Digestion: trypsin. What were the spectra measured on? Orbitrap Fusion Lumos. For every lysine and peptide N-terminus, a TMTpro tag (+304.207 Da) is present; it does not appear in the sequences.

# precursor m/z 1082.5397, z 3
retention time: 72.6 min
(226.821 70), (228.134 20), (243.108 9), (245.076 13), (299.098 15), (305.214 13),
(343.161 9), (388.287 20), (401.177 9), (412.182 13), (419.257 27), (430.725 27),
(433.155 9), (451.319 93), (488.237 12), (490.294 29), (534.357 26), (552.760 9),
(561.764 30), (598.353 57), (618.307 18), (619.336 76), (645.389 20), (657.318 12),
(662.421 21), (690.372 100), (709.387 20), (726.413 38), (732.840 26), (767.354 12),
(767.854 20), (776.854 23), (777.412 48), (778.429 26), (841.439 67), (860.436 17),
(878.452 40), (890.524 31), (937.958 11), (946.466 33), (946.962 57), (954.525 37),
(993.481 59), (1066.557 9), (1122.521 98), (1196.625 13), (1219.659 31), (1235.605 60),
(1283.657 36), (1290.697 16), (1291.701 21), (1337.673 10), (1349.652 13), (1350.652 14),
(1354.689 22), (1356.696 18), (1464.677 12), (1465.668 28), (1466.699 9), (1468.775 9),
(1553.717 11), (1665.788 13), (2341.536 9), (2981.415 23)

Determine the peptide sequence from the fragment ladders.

Given a precursor m/z of 1082.5397 and a charge of 3+, the neutral mass equals 3244.597 Da.

The y series goes from the C-terminus, and its starting value is water plus a proton (19.018):
y1 451.319: +432.301 = K(+304.21)
y2 598.353: +147.034 = M(+15.99)
y3 726.413: +128.060 = Q
y4 841.439: +115.026 = D
y5 954.525: +113.086 = L/I
y7 1196.625: +242.100 = tentatively N + Q, order unknown
y8 1283.657: +87.032 = S
y9 1354.689: +71.032 = A
Subtract the last y ion from the whole peptide (MH+): 1890.92 = an unread stretch

Reading from the N-terminal end, the b series starts at a proton (1.007):
b1 419.257: +418.250 = N with the terminal +304.21
b2 490.294: +71.037 = A
b3 619.336: +129.042 = E
b4 690.372: +71.036 = A
b5 777.412: +87.040 = S
b6 878.452: +101.040 = T
b7 993.481: +115.029 = D
b8 1122.521: +129.040 = E
b9 1235.605: +113.084 = L/I
b10 1349.652: +114.047 = N
b11 1464.677: +115.025 = D

Joining the ladders at b 1464.677 and y 1354.689: 427.25 = an unread stretch

Reading, N- to C-terminus: NAEASTDELND<427.25>AS<242.100>LDQM(ox)K (unresolved stretches are given as masses). Read L as L or I.

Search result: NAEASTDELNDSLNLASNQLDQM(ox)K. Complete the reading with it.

SLNL weighs 427.243, for the gap of 427.25.
NQ weighs 242.102, for the gap of 242.100.
Total: 3244.601 Da calculated, 3244.597 Da from the precursor.

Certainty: 0.99
Assignments: 690.372 [b4] | 1122.521 [b8] | 451.319 [y1] | 619.336 [b3] | 841.439 [y4] | 1235.605 [b9] | 993.481 [b7] | 598.353 [y2] | 777.412 [b5] | 878.452 [b6] | 726.413 [y3] | 954.525 [y5] | 1283.657 [y8] | 890.524 [y5-CH4SO] | 1219.659 [y8-CH4SO] | 490.294 [b2] | 419.257 [b1] | 534.357 [y2-CH4SO] | 1354.689 [y9] | 1291.701 [y9-CH4SO 13C] | 709.387 [y3-NH3] | 228.134 [internal-LN] | 860.436 [b6-H2O] | 1290.697 [y9-CH4SO] | 1350.652 [b10 13C] | 305.214 [cleaved tag] | 1349.652 [b10] | 245.076 [internal-DE] | 1196.625 [y7] | 1464.677 [b11] | 1337.673 [y9-NH3] | 243.108 [internal-NQ] | 343.161 [internal-LND] | 401.177 [internal-ASNQ] | 433.155 [internal-STDE]